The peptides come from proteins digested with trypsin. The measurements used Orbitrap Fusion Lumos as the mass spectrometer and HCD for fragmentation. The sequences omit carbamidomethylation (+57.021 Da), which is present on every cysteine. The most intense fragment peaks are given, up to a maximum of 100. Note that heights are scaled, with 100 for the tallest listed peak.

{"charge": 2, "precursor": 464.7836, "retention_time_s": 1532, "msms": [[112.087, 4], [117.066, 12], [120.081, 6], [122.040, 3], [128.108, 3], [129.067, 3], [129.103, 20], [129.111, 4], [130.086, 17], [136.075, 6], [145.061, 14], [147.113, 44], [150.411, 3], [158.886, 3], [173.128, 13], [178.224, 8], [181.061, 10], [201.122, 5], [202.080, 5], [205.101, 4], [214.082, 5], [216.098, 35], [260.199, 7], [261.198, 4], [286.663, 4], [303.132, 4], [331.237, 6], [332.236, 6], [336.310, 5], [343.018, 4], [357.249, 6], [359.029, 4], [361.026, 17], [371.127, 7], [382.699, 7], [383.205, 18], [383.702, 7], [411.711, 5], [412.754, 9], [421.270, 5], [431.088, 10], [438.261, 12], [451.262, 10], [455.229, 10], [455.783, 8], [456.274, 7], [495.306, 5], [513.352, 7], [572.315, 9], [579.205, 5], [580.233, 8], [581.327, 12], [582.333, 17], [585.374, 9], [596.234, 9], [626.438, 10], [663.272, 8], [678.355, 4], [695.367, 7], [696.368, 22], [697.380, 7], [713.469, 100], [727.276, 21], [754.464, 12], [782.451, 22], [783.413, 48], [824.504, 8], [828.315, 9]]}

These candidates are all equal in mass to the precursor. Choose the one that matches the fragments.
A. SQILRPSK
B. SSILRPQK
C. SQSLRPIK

Option C.

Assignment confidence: near certain, 99%
Labelled peaks: y1 = 147.113, y2 = 260.199, y3 = 357.249, y4 = 513.352, y5 = 626.438, y6 = 713.469, y7^2+ = 421.270, b2 = 216.098, b3 = 303.132, b5 = 572.315, b5^2+ = 286.663, b7 = 782.451, y1-H2O = 129.103, y1-NH3 = 130.086, y7-NH3 = 824.504, y7-NH3^2+ = 412.754, a7 = 754.464, parent-H2O^2+ = 455.783, parent-NH3^2+ = 456.274, imm(R-NH3) = 112.087